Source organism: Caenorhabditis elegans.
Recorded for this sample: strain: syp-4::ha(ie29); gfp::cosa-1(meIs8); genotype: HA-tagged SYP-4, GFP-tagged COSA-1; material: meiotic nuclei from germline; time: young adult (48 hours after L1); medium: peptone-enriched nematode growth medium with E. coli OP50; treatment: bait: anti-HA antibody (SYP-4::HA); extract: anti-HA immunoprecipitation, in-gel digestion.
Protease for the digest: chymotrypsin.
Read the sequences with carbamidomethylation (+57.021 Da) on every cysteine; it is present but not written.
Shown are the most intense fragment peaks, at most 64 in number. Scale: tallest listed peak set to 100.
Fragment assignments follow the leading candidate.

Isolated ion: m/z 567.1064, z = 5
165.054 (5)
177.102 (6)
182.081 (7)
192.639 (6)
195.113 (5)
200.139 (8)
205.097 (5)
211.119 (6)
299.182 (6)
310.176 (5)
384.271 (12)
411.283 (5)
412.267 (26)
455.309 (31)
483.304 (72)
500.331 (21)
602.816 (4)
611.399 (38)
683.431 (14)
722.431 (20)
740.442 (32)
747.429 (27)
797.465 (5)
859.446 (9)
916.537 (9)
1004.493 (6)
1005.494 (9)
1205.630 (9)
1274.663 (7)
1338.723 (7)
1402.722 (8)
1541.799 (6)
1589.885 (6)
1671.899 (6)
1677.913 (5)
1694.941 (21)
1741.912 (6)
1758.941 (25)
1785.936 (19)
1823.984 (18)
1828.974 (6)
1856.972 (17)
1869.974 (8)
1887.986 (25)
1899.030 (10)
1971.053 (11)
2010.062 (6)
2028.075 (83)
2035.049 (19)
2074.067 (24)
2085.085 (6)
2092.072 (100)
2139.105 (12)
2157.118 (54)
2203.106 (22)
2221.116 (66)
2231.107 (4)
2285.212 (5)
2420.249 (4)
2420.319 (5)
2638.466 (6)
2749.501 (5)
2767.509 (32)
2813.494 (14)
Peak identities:
- int GF-CO, 177.102
- int AK, 200.139
- int GF, 205.097
- b2-NH3, 211.119
- b3, 299.182
- a4, 384.271
- b4, 412.267
- a5, 455.309
- b5, 483.304
- b6, 611.399
- y6-CH4SO, 683.431
- b7-H2O, 722.431
- b7, 740.442
- y6, 747.429
- b8, 797.465
- y7-NH3, 859.446
- y12, 1274.663
- y13-CH4SO, 1338.723
- y13, 1402.722
- y14-NH3, 1541.799
- b16, 1671.899
- y16-CH4SO, 1694.941
- y16-NH3, 1741.912
- y16, 1758.941
- b17, 1785.936
- y17-CH4SO, 1823.984
- a18, 1828.974
- b18, 1856.972
- y17-H2O, 1869.974
- y17, 1887.986
- y18-CH4SO, 1971.053
- y19-CH4SO, 2028.075
- y18, 2035.049
- y19-H2O, 2074.067
- b20, 2085.085
- y19, 2092.072
- y20-CH4SO, 2157.118
- y20-H2O, 2203.106
- y20, 2221.116
- y21-CH4SO, 2285.212
- y22, 2420.249
Assignment: ARAIAKEGFESIRQGGNAVEIRRGVM[Oxidation] (confidence 99%)
Modified residues: oxidation on M26
Formula: C119H203N41O37S
Cleavages seen: 14 of 25
Observed mass: 2830.496 Da